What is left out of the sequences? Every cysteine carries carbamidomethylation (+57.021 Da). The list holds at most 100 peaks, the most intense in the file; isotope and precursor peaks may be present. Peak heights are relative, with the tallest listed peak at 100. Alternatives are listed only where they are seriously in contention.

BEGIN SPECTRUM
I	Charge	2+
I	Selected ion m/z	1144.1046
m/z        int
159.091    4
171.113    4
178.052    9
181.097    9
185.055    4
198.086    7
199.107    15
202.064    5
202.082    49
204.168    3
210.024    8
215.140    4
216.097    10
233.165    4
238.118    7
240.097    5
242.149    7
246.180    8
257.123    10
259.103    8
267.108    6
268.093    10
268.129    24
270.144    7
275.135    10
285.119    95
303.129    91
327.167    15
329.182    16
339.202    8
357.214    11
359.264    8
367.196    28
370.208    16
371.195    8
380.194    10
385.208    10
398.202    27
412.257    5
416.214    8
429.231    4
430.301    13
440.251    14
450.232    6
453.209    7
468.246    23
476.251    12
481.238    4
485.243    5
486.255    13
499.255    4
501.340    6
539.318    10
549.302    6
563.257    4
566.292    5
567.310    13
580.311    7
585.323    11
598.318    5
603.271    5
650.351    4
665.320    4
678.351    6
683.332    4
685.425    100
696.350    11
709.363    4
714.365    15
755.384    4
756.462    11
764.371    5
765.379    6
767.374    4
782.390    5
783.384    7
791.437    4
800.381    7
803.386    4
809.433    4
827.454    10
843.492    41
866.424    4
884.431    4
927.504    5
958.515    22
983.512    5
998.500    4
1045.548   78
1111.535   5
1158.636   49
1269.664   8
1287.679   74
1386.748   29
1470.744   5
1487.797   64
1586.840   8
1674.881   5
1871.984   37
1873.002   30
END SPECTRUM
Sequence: SNTLPTSVTVEISDSAPSAALVK (prob. 0.99)
Precursor mass error: -0.4 ppm
Explained intensity: 71%
Bond coverage: 17 of 22
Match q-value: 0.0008
Measured neutral mass: 2286.195 Da
Peak labels:
246.180  y2
359.264  y3
430.301  y4
501.340  y5
685.425  y7
756.462  y8
843.492  y9
958.515  y10
1045.548  y11
1158.636  y12
1287.679  y13
1386.748  y14
1487.797  y15
1586.840  y16
1871.984  y19
202.082  b2
303.129  b3
416.214  b4
1269.664  y13-H2O
1470.744  y15-NH3
927.504  y19-H2O^2+
185.055  b2-NH3
285.119  b3-H2O
398.202  b4-H2O
683.332  b7-H2O
783.384  b8-NH3
884.431  b9-NH3
983.512  b10-NH3
275.135  a3
171.113  PT-CO internal
181.097  PT-H2O internal
198.086  NT-H2O internal
199.107  PT internal
215.140  TL internal
216.097  NT internal
327.167  APSA internal
329.182  NTL internal
385.208  PTSV internal
429.231  VTVE internal
440.251  PSAAL internal
486.255  PTSVT internal
539.318  PSAALV internal
585.323  PTSVTV internal
1873.002  y19 isotope

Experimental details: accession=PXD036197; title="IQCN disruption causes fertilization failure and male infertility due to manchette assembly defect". The sample material stems from Mus musculus. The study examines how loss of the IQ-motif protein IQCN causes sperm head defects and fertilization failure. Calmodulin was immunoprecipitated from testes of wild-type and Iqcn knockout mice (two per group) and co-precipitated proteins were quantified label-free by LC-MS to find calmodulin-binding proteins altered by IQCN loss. The sample: strain: C57BL/6J; material: testis; time: 8 weeks of age; extract: calmodulin immunoprecipitation eluate. Proteolytic enzyme: trypsin. Note that the instrument was Q Exactive HF. Fragment peaks have been charge-reduced to 1+ wherever their charge could be determined.